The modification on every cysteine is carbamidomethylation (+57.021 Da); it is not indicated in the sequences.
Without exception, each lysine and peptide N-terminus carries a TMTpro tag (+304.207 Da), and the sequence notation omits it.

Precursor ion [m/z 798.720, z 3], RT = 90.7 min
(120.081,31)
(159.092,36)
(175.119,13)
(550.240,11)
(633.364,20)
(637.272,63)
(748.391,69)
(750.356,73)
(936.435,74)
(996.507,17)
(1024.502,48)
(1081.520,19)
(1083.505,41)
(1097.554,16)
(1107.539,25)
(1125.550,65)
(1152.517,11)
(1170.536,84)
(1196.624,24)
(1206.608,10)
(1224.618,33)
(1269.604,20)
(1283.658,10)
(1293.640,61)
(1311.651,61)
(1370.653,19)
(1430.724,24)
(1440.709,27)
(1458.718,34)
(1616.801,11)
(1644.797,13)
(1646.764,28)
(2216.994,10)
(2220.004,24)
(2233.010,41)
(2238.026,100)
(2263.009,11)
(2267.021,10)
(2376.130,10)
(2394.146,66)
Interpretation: RGDDFETVSFWLSNTCR - confident
Elemental formula: C98[13C]7H157N27[15N]2O33S
Cleavages seen: 11 of 16
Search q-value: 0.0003
Protein: Unconventional myosin-Va (Myo5a, Q9QYF3)
Protein positions: 1520-1536
Organism: Rattus norvegicus
Order taken from the database: R1-D3, F5-E6, N14-C16
What each peak is: 120.081 [F immonium] | 159.092 [W immonium] | 175.119 [y(1)] | 550.240 [y(4)] | 633.364 [b(3)] | 637.272 [y(5)] | 748.391 [b(4)] | 750.356 [y(6)] | 936.435 [y(7)] | 996.507 [a(6)] | 1024.502 [b(6)] | 1083.505 [y(8)] | 1097.554 [a(7)] | 1107.539 [b(7)-18] | 1125.550 [b(7)] | 1152.517 [y(9)-18] | 1170.536 [y(9)] | 1196.624 [a(8)] | 1206.608 [b(8)-18] | 1224.618 [b(8)] | 1269.604 [y(10)] | 1283.658 [a(9)] | 1293.640 [b(9)-18] | 1311.651 [b(9)] | 1370.653 [y(11)] | 1430.724 [a(10)] | 1440.709 [b(10)-18] | 1458.718 [b(10)] | 1616.801 [a(11)] | 1644.797 [b(11)] | 1646.764 [y(13)] | 2394.146 [p]

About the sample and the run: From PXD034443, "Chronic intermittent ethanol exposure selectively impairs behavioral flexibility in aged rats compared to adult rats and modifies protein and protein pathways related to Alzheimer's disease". The sample under study is from Rattus norvegicus. Experimental condition: material: hippocampus; time: young adult (8 weeks old at start); tmt mix: ethanol gavage and water gavage rats; fraction: 4. Proteolysis: trypsin. Acquisition instrument: Q Exactive HF.